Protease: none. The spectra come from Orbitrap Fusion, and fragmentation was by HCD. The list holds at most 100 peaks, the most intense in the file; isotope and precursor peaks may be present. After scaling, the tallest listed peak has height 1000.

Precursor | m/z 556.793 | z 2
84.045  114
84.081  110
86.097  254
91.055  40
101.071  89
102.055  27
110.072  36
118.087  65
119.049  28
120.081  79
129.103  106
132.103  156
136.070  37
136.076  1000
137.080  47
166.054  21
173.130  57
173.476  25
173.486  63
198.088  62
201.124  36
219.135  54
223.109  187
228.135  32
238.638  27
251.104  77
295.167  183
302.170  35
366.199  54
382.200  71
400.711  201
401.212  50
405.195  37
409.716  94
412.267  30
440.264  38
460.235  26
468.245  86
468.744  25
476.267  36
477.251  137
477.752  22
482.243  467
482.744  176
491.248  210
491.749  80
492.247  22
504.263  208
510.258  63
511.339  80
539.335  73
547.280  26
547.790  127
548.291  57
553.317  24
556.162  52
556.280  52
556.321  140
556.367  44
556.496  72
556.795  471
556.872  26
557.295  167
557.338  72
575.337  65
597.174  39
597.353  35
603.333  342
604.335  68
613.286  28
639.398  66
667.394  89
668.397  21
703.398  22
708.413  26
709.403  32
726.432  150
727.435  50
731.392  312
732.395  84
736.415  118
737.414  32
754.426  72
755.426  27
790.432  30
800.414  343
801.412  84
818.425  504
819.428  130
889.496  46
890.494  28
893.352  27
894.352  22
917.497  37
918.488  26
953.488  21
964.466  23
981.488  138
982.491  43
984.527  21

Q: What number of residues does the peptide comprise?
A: It has 9 residues.

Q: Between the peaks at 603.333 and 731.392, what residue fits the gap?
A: Difference 128.059, in line with glutamine (Q) (residue mass 128.059).

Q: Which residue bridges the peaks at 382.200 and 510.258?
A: Peak-to-peak difference 128.058; matches glutamine (Q), residue mass 128.059.

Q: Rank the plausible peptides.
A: RM[+15.9949]TVVQSYL (prob. 0.99)

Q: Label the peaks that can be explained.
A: y1 at 132.10, y2 at 295.17, y3 at 382.20, y4 at 510.26, b3 at 405.20, b4 at 504.26, b5 at 603.33, b5²⁺ at 302.17, b6 at 731.39, b6²⁺ at 366.20, b7 at 818.43, b7²⁺ at 409.72, b8 at 981.49, b8²⁺ at 491.25, y4-H2O at 492.25, b4-CH4SO at 440.26, b5-CH4SO at 539.34, b6-CH4SO at 667.39, b7-CH4SO at 754.43, b7-H2O at 800.41, b7-H2O²⁺ at 400.71, b8-NH3 at 964.47, b8-H2O²⁺ at 482.24, a4 at 476.27, a5 at 575.34, a6 at 703.40, a7 at 790.43, a8 at 953.49, precursor-H2O²⁺ at 547.79, precursor²⁺ at 556.80, int. TV-CO at 173.13, int. TV at 201.12, int. SY-CO at 223.11, int. VQ at 228.14, int. SY at 251.10, imm Q-NH3 at 84.05, imm L/I at 86.10, imm Q at 101.07, imm Y at 136.08, imm Y isotope at 137.08, b7-H2O²⁺ isotope at 401.21, b8-H2O²⁺ isotope at 482.74, b8²⁺ isotope at 491.75, precursor-H2O²⁺ isotope at 548.29, precursor²⁺ isotope at 557.30, b5 isotope at 604.34, b6-CH4SO isotope at 668.40, b6 isotope at 732.40, b7-CH4SO isotope at 755.43, b7-H2O isotope at 801.41, b7 isotope at 819.43, b8 isotope at 982.49

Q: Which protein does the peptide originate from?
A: Plasma membrane calcium-transporting ATPase 3 (ATP2B3, Q16720), residues 482 to 490.

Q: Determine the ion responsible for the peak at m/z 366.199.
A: The annotation at m/z 366.199 is b6²⁺, which stands for the first 6 residues (RMTVVQ), charge 2+.

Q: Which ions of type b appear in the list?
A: b3, b4, b5, b6, b7 and b8.